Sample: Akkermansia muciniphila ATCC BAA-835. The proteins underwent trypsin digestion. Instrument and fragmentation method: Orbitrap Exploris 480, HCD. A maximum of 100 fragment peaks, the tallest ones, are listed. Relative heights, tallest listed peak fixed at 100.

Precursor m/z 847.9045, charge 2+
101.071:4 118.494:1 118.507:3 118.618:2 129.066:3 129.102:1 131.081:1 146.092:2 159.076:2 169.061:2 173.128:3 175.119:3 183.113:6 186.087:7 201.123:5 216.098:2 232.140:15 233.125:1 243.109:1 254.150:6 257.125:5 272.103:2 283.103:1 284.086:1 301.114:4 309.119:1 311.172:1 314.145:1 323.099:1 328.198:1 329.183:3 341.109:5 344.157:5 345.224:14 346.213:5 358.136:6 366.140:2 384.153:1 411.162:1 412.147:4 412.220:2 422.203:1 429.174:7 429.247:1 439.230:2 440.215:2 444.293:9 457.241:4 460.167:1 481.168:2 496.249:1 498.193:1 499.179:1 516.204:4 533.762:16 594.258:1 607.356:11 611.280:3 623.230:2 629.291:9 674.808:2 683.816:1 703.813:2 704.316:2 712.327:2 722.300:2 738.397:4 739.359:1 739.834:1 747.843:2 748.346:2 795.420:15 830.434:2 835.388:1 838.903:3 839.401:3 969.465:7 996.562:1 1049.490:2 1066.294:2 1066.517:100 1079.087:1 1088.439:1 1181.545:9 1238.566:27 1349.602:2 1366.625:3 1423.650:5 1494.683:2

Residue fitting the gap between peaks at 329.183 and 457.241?
Delta = 128.058; match: glutamine (Q) (residue mass 128.059).

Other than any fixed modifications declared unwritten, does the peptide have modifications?
Reportable modification: yes; propionamide on C9.

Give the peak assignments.
immonium Q = 101.07, int(AG) = 129.07, int(SA-CO) = 131.08, int(SA) = 159.08, a2 = 173.13, y1 = 175.12, b2-H2O = 183.11, int(GQ) = 186.09, b2 = 201.12, int(SAG) = 216.10, y2 = 232.14, int(GQG) = 243.11, b3-H2O = 254.15, int(AGQ) = 257.13, int(QGD) = 301.11, b4-H2O = 311.17, int(AGQG) = 314.15, y3-NH3 = 328.20, b4 = 329.18, int(SAGQ) = 344.16, y3 = 345.22, int(GQGD) = 358.14, a5 = 429.25, b5-H2O = 439.23, b5-NH3 = 440.22, y4 = 444.29, b5 = 457.24, int(PC[Propionamide]GM) = 460.17, b6-H2O = 496.25, y9++ = 533.76, y5 = 607.36, b7-H2O = 611.28, int(PC[Propionamide]GMY) = 623.23, b7 = 629.29, y12-H2O++ = 674.81, y12++ = 683.82, y13-NH3++ = 703.81, y13-NH3++ isotope = 704.32, y13++ = 712.33, int(PC[Propionamide]GMYV) = 722.30, y6 = 738.40, y14++ = 747.84, y14++ isotope = 748.35, y7 = 795.42, parent-H2O++ = 838.90, parent-H2O++ isotope = 839.40, y8 = 969.47, y9-NH3 = 1049.49, y9 = 1066.52, y10 = 1181.55, y11 = 1238.57, y12-NH3 = 1349.60, y12 = 1366.63, y13 = 1423.65, y14 = 1494.68

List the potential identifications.
LSAGQGDPC[Propionamide]GMYVLGR
Probability: 90%
Other possibilities: -

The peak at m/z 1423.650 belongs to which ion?
The signal at m/z 1423.650 corresponds to y13, namely the last 13 residues (GQGDPCGMYVLGR), charge 1+.

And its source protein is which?
Sel1 domain protein repeat-containing protein (Amuc_2163, B2UPU2), residues 537 to 552.